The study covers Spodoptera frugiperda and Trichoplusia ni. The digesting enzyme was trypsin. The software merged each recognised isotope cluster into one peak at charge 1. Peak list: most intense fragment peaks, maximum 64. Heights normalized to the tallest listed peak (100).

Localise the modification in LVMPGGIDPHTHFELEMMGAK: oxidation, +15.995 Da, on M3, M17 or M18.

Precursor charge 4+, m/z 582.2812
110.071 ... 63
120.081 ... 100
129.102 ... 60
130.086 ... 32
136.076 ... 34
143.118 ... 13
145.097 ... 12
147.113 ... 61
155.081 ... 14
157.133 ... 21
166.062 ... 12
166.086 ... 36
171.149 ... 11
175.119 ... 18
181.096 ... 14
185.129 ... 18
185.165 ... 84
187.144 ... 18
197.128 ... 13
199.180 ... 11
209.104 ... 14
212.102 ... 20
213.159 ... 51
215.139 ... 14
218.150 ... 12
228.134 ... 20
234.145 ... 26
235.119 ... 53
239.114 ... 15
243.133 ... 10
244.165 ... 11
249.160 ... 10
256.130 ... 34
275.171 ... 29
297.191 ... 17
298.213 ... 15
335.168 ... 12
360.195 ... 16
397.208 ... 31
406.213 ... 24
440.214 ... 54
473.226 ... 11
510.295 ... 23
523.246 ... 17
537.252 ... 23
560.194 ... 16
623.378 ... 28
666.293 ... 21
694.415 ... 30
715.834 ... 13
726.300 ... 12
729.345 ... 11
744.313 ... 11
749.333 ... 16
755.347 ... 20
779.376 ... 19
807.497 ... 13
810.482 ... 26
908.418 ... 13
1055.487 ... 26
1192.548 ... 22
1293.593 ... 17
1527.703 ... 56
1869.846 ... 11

Ion evidence (y5+ at 537.252, y9+ at 1055.487 and y13+ at 1527.703) fits M3, not M17. The fragment evidence, y4+ at 406.213, y9+ at 1055.487 and y13+ at 1527.703, agrees with M3 but not with M18. Assigned site M3: LVM(ox)PGGIDPHTHFELEMMGAK.

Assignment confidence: confident
Peak annotations: 110.071 -> Imm-H, 120.081 -> Imm-F, 129.102 -> y1-H2O+, 130.086 -> y1-NH3+, 147.113 -> y1+, 155.081 -> internal-PG, 185.165 -> a2+, 212.102 -> internal-PGG, 213.159 -> b2+, 215.139 -> internal-EL-CO, 218.150 -> y2+, 228.134 -> internal-GGI, 235.119 -> internal-PH, 239.114 -> internal-HT, 243.133 -> internal-EL, 275.171 -> y3+, 360.195 -> b3+, 406.213 -> y4+, 440.214 -> internal-PGGID, 473.226 -> internal-PHTH, 537.252 -> y5+, 666.293 -> y6+, 715.834 -> y12++, 749.333 -> internal-PHTHFE, 755.347 -> y13-H2O++, 779.376 -> y7+, 908.418 -> y8+, 1055.487 -> y9+, 1192.548 -> y10+, 1293.593 -> y11+, 1527.703 -> y13+, 1869.846 -> y17+